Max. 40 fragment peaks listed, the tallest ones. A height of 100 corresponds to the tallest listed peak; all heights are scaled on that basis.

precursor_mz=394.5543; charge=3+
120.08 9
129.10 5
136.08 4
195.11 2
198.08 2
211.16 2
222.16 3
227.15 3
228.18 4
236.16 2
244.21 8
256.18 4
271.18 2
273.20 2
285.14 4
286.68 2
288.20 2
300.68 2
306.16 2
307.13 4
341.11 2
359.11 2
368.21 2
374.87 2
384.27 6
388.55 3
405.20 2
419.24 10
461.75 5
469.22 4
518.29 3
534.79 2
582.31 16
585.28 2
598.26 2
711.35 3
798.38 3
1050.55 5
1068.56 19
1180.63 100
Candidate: RVKSEYMRL [confident, 99%]
Chemical formula: C51H88N16O14S
Mass error: +2.0 ppm
Matched intensity: 30%
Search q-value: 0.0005
Protein's organism: Homo sapiens
Stretches of unproven order: R1-V2
Assigned peaks:
120.08 9 b2-NH3++
129.10 5 ?
136.08 4 Imm-Y
195.11 2 ?
198.08 2 ?
211.16 2 ?
222.16 3 ?
227.15 3 b4-H2O++
228.18 4 a2
236.16 2 b4++
244.21 8 ?
256.18 4 b2
271.18 2 y2-NH3
273.20 2 ?
285.14 4 ?
286.68 2 ?
288.20 2 y2
300.68 2 b5++
306.16 2 ?
307.13 4 ?
341.11 2 ?
359.11 2 ?
368.21 2 ?
374.87 2 ?
384.27 6 b3
388.55 3 p-H2O+++
405.20 2 ?
419.24 10 y3
461.75 5 ?
469.22 4 ?
518.29 3 ?
534.79 2 ?
582.31 16 y4
585.28 2 ?
598.26 2 ?
711.35 3 y5
798.38 3 y6
1050.55 5 b8
1068.56 19 ?
1180.63 100 ?

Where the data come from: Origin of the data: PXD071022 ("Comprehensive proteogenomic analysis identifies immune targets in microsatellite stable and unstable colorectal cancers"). The analysed material came from Homo sapiens. Sample conditions: material: primary tumor tissue (colon); clinical group: colorectal adenocarcinoma; extract: HLA class I peptides (W6/32 immunoprecipitation). A protease was not used on the sample before the peptides were measured. The spectra were recorded on Orbitrap Ascend.